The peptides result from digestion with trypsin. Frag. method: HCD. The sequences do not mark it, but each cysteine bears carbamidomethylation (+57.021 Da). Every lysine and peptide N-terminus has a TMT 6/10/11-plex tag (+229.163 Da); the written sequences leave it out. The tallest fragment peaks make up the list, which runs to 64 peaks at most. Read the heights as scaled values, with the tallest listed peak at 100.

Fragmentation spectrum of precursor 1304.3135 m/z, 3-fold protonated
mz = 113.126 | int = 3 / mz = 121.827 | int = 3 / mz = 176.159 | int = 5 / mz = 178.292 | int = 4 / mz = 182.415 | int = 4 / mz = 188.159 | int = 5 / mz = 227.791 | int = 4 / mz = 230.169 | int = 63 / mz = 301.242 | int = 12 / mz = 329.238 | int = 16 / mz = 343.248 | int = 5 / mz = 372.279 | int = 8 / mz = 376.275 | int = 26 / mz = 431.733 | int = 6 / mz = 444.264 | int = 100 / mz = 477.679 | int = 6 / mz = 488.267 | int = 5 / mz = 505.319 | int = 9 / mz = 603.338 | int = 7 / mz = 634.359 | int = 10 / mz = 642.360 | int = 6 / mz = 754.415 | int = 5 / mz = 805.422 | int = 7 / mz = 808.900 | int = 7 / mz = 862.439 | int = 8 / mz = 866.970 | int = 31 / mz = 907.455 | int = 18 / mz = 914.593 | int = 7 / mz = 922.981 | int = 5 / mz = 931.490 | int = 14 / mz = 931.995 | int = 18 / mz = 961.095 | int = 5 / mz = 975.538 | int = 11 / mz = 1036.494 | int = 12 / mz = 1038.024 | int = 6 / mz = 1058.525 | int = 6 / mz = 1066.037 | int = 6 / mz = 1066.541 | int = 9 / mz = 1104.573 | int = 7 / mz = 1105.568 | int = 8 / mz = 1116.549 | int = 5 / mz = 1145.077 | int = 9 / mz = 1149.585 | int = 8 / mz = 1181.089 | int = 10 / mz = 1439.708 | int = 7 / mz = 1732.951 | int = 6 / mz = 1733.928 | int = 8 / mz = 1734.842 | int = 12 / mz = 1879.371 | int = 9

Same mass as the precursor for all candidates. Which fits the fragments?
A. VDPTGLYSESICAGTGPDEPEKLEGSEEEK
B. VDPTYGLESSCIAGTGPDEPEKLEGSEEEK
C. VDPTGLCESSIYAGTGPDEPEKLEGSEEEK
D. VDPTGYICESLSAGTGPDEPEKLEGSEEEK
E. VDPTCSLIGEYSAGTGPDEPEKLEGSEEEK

B fits best.

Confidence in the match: 99%
Annotated peaks: 444.264 is b2, 230.169 is whole tag, 866.970 is y11++, 376.275 is y1, 907.455 is y6, 931.995 is y12++ isotope, 329.238 is b1, 931.490 is y12++, 301.242 is a1, 1036.494 is y7, 975.538 is b7, 634.359 is y3, 505.319 is y2, 1145.077 is y17++, 1066.541 is y15++ isotope, 862.439 is b6, 1149.585 is y8, 1105.568 is b8 isotope, 805.422 is b5, 1104.573 is b8, 1066.037 is y15++, 1732.951 is y11, 642.360 is b4, 1116.549 is y16++, 922.981 is y12-NH3++